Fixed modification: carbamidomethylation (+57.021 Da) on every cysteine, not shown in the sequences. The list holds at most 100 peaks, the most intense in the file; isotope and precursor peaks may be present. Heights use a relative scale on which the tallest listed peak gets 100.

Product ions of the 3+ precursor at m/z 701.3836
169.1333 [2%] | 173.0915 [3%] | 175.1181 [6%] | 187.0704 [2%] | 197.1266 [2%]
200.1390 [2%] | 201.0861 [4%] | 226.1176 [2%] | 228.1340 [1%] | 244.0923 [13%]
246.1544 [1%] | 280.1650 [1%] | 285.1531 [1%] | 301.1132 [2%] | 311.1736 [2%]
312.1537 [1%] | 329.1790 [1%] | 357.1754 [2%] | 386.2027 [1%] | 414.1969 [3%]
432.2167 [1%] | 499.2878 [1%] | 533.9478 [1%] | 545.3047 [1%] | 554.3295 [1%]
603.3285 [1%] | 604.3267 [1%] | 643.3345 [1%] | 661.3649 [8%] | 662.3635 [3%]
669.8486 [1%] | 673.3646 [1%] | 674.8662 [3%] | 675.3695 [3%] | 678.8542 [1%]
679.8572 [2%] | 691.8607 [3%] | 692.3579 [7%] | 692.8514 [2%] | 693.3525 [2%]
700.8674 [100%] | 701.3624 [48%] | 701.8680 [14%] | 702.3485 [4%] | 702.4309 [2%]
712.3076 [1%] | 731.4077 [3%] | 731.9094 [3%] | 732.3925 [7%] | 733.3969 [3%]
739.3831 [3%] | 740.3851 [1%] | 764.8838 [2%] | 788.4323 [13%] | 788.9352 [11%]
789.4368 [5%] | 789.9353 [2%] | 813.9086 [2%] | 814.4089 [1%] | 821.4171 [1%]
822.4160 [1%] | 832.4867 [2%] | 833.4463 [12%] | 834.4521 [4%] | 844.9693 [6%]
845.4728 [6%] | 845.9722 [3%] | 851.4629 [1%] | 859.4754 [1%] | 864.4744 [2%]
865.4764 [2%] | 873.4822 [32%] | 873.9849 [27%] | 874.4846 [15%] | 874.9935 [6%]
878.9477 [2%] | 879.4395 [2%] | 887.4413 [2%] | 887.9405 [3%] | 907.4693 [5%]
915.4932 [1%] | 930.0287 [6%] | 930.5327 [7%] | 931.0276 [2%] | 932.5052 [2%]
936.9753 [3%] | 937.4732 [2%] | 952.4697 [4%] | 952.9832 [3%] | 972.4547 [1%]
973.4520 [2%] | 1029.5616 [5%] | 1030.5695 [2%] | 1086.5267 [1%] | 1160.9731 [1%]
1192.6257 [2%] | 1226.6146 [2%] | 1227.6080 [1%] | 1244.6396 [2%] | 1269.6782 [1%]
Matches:
#1 GGELGINIRYPVTAGSQTIR (0.99)
PTMs: none
Molecular formula: C91H152N28O29
Calculated mass: 2101.1280 Da
Precursor mass error: +0.5 ppm
Bonds covered: 13 of 19
Protein match: Dipeptidase PepV (BATR1942_12795, A0ABN3ZEQ4)
Protein positions: 341-360
Organism: Bacillus atrophaeus
Peaks accounted for:
internal-PV-CO 169.1333
internal-TA 173.0915
y1 175.1181
internal-GE 187.0704
internal-PV 197.1266
internal-IN-CO 200.1390
internal-IN 228.1340
b3 244.0923
internal-GIN 285.1531
a4 329.1790
b4 357.1754
a5 386.2027
b5 414.1969
y4-H2O 499.2878
y6 661.3649
y6+i 662.3635
y12^2 674.8662
y12^2+i 675.3695
y13^2 731.4077
y13^2+i 731.9094
y7 732.3925
y7+i 733.3969
y14^2 788.4323
y14^2+i 788.9352
y14^2+2i 789.4368
y14^2+3i 789.9353
y8 833.4463
y8+i 834.4521
y15^2 844.9693
y15^2+i 845.4728
y15^2+2i 845.9722
y16-H2O^2 864.4744
y16^2 873.4822
y16^2+i 873.9849
y16^2+2i 874.4846
y16^2+3i 874.9935
y9-NH3 915.4932
y17^2 930.0287
y17^2+i 930.5327
y17^2+2i 931.0276
y9 932.5052
y10 1029.5616
y10+i 1030.5695
y11 1192.6257
b12 1269.6782

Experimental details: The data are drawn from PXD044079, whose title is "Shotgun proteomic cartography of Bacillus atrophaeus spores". The sample originates from Bacillus atrophaeus ATCC 9372. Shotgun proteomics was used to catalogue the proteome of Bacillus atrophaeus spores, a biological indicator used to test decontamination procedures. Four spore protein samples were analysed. Sample conditions: strain: ATCC 9372; material: spores; extract: SDS-PAGE single band, trypsin digest. Proteolysis: trypsin. Instrument of acquisition: Q Exactive HF.